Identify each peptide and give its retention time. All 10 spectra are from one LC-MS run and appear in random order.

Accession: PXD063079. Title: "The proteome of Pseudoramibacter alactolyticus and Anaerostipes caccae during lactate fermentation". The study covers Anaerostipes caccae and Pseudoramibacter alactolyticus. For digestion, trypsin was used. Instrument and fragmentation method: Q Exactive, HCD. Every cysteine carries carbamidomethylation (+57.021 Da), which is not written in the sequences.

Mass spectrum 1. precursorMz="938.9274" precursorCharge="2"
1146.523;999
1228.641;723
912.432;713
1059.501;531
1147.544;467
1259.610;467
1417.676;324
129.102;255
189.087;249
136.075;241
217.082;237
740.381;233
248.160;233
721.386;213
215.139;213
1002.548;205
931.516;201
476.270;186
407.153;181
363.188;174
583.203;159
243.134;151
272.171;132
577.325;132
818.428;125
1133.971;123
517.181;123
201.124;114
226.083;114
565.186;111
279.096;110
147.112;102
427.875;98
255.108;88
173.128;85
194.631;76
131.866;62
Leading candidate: SEENGTLSFGDYTLDTK - near certain, 99%
Explained peaks: 129.10 is y1-H2O | 136.08 is immonium Y | 147.11 is y1 | 173.13 is internal LS-CO | 189.09 is a2 | 201.12 is internal LS | 215.14 is internal TL | 217.08 is b2 | 248.16 is y2 | 279.10 is internal DY | 363.19 is y3 | 407.15 is internal SFGD | 476.27 is y4 | 517.18 is b5 | 577.33 is y5 | 740.38 is y6 | 912.43 is y8 | 1059.50 is y9 | 1146.52 is y10 | 1259.61 is y11 | 1417.68 is y13
Eluted at 41.1 min

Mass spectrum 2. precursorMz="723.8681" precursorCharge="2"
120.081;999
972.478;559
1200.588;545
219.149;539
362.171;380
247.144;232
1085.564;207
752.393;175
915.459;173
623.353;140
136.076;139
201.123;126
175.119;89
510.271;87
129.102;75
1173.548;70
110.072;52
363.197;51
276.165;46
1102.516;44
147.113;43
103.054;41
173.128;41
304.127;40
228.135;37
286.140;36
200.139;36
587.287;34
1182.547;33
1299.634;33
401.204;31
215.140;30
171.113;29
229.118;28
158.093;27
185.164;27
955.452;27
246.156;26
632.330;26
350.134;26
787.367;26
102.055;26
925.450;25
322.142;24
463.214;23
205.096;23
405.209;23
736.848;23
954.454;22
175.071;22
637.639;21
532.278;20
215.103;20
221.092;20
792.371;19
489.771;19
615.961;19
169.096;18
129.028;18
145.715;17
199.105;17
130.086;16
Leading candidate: FVDLGYEIFSTR - near certain, 99%
Explained peaks: 102.06 is immonium E | 120.08 is immonium F | 136.08 is immonium Y | 158.09 is y1-NH3 | 171.11 is internal LG | 175.12 is y1 | 201.12 is internal DL-CO | 215.10 is internal VD | 219.15 is a2 | 221.09 is internal GY | 229.12 is internal DL | 247.14 is b2 | 276.17 is y2 | 286.14 is internal DLG | 350.13 is internal GYE | 362.17 is b3 | 363.20 is y3 | 510.27 is y4 | 532.28 is b5 | 623.35 is y5 | 752.39 is y6 | 915.46 is y7 | 954.45 is y8-H2O | 955.45 is y8-NH3 | 972.48 is y8 | 1085.56 is y9 | 1200.59 is y10
Eluted at 52.4 min

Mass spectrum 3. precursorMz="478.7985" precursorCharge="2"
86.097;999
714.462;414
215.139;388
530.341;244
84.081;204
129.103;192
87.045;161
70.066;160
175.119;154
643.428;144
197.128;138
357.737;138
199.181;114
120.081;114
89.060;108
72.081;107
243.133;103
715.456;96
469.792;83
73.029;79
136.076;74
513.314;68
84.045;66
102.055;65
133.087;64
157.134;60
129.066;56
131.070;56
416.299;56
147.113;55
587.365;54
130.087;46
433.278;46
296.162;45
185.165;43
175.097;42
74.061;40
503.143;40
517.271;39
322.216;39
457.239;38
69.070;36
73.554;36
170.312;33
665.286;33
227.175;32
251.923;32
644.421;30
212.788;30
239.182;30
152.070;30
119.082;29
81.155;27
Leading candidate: EIALNIKR - near certain, 99%
Explained peaks: 84.05 is immonium E-H2O | 84.08 is immonium K-NH3 | 86.10 is immonium L/I | 102.06 is a1 | 175.12 is y1 | 215.14 is a2 | 243.13 is b2 | 296.16 is b3-H2O | 322.22 is y5++ | 357.74 is y6++ | 416.30 is y3 | 469.79 is p-H2O++ | 513.31 is y4-NH3 | 530.34 is y4 | 643.43 is y5 | 714.46 is y6
Eluted at 21.4 min

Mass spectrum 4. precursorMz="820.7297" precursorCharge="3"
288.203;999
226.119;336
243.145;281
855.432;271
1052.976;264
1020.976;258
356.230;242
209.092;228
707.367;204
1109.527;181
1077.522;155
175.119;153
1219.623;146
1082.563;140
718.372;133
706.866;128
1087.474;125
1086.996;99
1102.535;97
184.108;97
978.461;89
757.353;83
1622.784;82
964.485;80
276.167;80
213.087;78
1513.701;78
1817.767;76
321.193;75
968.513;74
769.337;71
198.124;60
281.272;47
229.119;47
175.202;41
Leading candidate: NKISEM[+15.9949]VEYMHNLHSEVDIR - very likely, 95%; alternatively NKISEMVEYM[+15.9949]HNLHSEVDIR - long shot, 5%
The doubt is over which residue is modified.
Explained peaks, assuming the first: 175.12 is y1 | 226.12 is b2-NH3 | 229.12 is internal VE | 243.15 is b2 | 288.20 is y2 | 356.23 is b3 | 718.37 is y6 | 757.35 is y12++ | 855.43 is y7 | 968.51 is y8 | 1020.98 is b17-NH3++ | 1052.98 is y17++ | 1077.52 is y18-CH4SO++ | 1082.56 is y9 | 1087.00 is b18++ | 1109.53 is y18++ | 1219.62 is y10 | 1513.70 is y12
Eluted at 34.2 min

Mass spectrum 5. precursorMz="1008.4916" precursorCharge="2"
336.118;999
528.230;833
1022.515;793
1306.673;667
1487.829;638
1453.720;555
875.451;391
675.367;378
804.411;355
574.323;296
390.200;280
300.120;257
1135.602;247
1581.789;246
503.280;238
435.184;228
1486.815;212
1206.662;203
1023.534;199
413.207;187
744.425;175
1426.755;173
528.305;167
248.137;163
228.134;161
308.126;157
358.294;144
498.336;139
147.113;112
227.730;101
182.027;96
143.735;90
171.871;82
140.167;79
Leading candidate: DGYVQFGNIFAETALNEK - near certain, 99%
Explained peaks: 147.11 is y1 | 228.13 is internal VQ | 308.13 is a3 | 336.12 is b3 | 390.20 is y3 | 435.18 is b4 | 503.28 is y4 | 574.32 is y5 | 675.37 is y6 | 804.41 is y7 | 875.45 is y8 | 1022.52 is y9 | 1135.60 is y10 | 1306.67 is y12 | 1453.72 is y13 | 1581.79 is y14
Eluted at 58.0 min

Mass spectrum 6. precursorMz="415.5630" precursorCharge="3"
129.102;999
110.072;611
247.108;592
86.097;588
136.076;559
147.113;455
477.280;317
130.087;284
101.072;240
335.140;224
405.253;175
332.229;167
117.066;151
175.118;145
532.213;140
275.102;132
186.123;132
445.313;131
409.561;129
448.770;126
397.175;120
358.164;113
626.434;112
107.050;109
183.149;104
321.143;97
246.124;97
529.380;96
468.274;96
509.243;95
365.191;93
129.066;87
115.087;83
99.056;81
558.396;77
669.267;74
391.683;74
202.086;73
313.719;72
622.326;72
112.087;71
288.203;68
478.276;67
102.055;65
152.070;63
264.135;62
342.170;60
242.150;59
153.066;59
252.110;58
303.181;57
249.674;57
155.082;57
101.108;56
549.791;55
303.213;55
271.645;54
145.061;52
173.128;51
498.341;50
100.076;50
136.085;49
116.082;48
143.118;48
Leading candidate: QYGSGGHLIGKK - near certain, 99%
Explained peaks: 86.10 is immonium L/I | 101.07 is a1 | 101.11 is immonium K | 110.07 is immonium H | 117.07 is internal GS-CO | 129.10 is y1-H2O | 130.09 is y1-NH3 | 136.08 is immonium Y | 145.06 is internal GS | 147.11 is y1 | 186.12 is internal GK | 252.11 is internal GGH | 264.14 is a2 | 275.10 is b2-NH3 | 332.23 is y3 | 335.14 is b7-H2O++ | 365.19 is internal GGHL | 391.68 is b8-H2O++ | 405.25 is y8++ | 409.56 is p-H2O+++ | 445.31 is y4 | 448.77 is y9++ | 468.27 is y10-H2O++ | 477.28 is y10++ | 532.21 is b6-H2O | 549.79 is b11++ | 558.40 is y5 | 669.27 is b7-H2O
Eluted at 15.8 min

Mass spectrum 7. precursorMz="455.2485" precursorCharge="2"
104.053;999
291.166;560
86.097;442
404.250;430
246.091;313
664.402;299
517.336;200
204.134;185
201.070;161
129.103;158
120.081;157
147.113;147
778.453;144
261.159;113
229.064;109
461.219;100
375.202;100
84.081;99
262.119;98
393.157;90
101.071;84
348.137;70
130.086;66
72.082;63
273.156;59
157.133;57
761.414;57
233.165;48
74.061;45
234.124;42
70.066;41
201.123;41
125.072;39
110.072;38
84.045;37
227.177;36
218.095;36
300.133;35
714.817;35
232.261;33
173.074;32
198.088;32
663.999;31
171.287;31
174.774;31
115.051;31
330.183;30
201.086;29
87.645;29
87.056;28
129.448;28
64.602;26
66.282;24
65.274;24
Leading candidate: MNFIISGK - near certain, 99%
Explained peaks: 84.08 is immonium K-NH3 | 86.10 is immonium L/I | 87.06 is immonium N | 104.05 is immonium M | 120.08 is immonium F | 129.10 is y1-H2O | 130.09 is y1-NH3 | 147.11 is y1 | 201.12 is internal IS | 204.13 is y2 | 218.10 is a2 | 227.18 is internal II | 229.06 is b2-NH3 | 233.17 is internal FI-CO | 234.12 is internal NF-CO | 246.09 is b2 | 261.16 is internal FI | 262.12 is internal NF | 273.16 is y3-H2O | 291.17 is y3 | 375.20 is internal NFI | 393.16 is b3 | 404.25 is y4 | 517.34 is y5 | 664.40 is y6 | 761.41 is y7-NH3 | 778.45 is y7
Eluted at 30.9 min

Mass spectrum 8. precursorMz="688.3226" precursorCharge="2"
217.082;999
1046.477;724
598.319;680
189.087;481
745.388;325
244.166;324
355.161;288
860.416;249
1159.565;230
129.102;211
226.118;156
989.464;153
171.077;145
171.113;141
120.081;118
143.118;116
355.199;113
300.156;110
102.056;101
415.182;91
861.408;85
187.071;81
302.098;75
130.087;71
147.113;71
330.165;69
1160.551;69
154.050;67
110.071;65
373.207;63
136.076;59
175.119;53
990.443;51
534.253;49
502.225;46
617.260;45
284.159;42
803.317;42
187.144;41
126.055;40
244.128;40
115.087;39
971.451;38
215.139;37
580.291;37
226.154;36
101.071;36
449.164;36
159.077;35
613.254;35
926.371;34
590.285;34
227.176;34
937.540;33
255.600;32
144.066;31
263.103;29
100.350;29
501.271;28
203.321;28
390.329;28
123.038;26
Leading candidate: SELGEDFPQEPK - near certain, 99%
Explained peaks: 101.07 is immonium Q | 102.06 is immonium E | 120.08 is immonium F | 129.10 is y1-H2O | 130.09 is y1-NH3 | 143.12 is internal LG-CO | 147.11 is y1 | 159.08 is internal GE-CO | 171.11 is internal LG | 187.07 is internal GE | 189.09 is a2 | 217.08 is b2 | 226.12 is internal PQ | 226.15 is y2-H2O | 244.17 is y2 | 263.10 is internal DF | 300.16 is internal ELG | 302.10 is internal GED | 330.17 is b3 | 355.16 is internal PQE | 355.20 is y3-H2O | 373.21 is y3 | 415.18 is internal LGED | 449.16 is internal GEDF | 501.27 is y4 | 580.29 is y10++ | 598.32 is y5 | 613.25 is b6-H2O | 745.39 is y6 | 860.42 is y7 | 971.45 is y8-H2O | 989.46 is y8 | 1046.48 is y9 | 1159.57 is y10
Eluted at 27.0 min

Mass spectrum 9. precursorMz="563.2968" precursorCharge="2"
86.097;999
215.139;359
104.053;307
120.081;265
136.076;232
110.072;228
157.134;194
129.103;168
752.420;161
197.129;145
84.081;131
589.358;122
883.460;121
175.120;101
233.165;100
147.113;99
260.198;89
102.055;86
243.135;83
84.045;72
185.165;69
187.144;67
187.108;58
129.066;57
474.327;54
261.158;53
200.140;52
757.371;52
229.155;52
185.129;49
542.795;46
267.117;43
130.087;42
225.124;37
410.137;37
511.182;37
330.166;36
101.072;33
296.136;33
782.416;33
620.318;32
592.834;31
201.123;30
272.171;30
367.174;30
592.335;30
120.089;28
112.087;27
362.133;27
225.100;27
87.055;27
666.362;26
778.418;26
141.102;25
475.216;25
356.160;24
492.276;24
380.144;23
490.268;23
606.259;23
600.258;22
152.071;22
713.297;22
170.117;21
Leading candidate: EIMYDTILK - near certain, 99%
Explained peaks: 84.05 is immonium E-H2O | 84.08 is immonium K-NH3 | 86.10 is immonium L/I | 102.06 is a1 | 104.05 is immonium M | 129.10 is y1-H2O | 130.09 is y1-NH3 | 136.08 is immonium Y | 147.11 is y1 | 215.14 is a2 | 225.12 is b2-H2O | 229.16 is y4-NH3++ | 243.14 is b2 | 260.20 is y2 | 330.17 is internal DTI | 356.16 is b3-H2O | 362.13 is internal YDT-H2O | 380.14 is internal YDT | 410.14 is internal MYD | 474.33 is y4 | 490.27 is y8-NH3++ | 589.36 is y5 | 752.42 is y6 | 883.46 is y7
Eluted at 37.0 min

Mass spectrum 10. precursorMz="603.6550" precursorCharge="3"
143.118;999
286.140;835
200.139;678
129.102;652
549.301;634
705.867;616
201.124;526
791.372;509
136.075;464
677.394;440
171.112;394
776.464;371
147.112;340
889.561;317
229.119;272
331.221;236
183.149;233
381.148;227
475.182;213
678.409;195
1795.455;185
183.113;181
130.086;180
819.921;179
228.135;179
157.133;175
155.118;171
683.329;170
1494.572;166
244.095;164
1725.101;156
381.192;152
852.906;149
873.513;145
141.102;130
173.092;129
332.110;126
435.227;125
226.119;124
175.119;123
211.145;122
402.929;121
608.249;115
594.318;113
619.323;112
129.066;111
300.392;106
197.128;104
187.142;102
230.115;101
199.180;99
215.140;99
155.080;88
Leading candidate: GLDLGADDYLVKPFSAK - near certain, 99%
Explained peaks: 129.07 is internal GA | 129.10 is y1-H2O | 130.09 is y1-NH3 | 136.08 is immonium Y | 143.12 is a2 | 147.11 is y1 | 171.11 is b2 | 200.14 is y2-H2O | 201.12 is y2-NH3 | 229.12 is internal LD | 286.14 is b3 | 435.23 is y4-NH3 | 549.30 is y5 | 677.39 is y6 | 705.87 is y13++ | 776.46 is y7 | 819.92 is y15++
Eluted at 46.5 min